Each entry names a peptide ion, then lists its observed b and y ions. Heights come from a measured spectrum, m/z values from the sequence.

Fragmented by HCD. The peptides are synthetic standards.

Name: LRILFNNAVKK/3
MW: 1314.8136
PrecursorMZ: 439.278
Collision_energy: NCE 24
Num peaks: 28
147.113 17 y1
192.142 2 b3++
223.160 4 y4++
248.684 5 b4++
270.192 7 b2
275.208 14 y2
280.182 12 y5++
322.218 7 b5++
337.203 14 y6++
374.276 45 y3
379.240 10 b6++
383.277 25 b3
410.737 10 y7++
436.261 29 b7++
445.313 44 y4
467.279 2 y8++
471.780 12 b8++
496.361 100 b4
523.821 4 y9++
559.356 41 y5
601.872 3 y10++
643.429 57 b5
673.399 32 y6
757.472 39 b6
820.468 8 y7
871.515 13 b7
942.552 6 b8
1041.620 8 b9

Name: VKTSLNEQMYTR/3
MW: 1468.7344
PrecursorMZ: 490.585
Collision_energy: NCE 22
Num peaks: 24
175.119 8 y1
220.119 4 y3++
228.171 14 b2
276.167 24 y2
285.639 13 y4++
322.192 2 b6++
349.668 7 y5++
386.714 18 b7++
414.189 8 y6++
439.230 85 y3
450.743 14 b8++
471.211 7 y7++
527.753 3 y8++
529.334 13 b5
570.270 100 y4
571.269 19 y9++
621.793 7 y10++
643.377 14 b6
685.840 14 y11++
698.329 37 y5
772.420 14 b7
827.372 12 y6
900.479 19 b8
941.415 3 y7

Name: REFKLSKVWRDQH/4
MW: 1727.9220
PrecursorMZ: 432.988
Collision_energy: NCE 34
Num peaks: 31
156.077 100 y1
281.161 6 b4++
284.135 9 y2
286.151 76 b2
337.703 44 b5++
352.518 4 y8+++
371.175 7 y5++
381.219 5 b6++
390.212 6 y9+++
399.162 5 y3
420.709 20 y6++
433.219 84 b3
444.263 2 b10+++
445.266 10 b7++
481.933 2 y11+++
482.605 20 b11+++
484.757 19 y7++
494.801 3 b8++
525.291 5 b12+++
528.273 51 y8++
555.263 11 y4
561.314 86 b4
584.815 17 y9++
648.862 2 y10++
674.398 5 b5
723.404 1 b11++
741.343 41 y5
761.430 2 b6
840.411 33 y6
968.506 3 y7
1055.538 3 y8

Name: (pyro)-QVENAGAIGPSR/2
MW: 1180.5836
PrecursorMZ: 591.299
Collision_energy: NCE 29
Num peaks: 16
175.119 4 y1
211.108 9 b2
262.151 1 y2
340.150 7 b3
359.204 15 y3
416.225 100 y4
454.193 20 b4
525.230 54 b5
529.309 45 y5
582.252 34 b6
600.346 17 y6
653.289 13 b7
657.368 77 y7
728.405 18 y8
766.373 1 b8
842.448 7 y9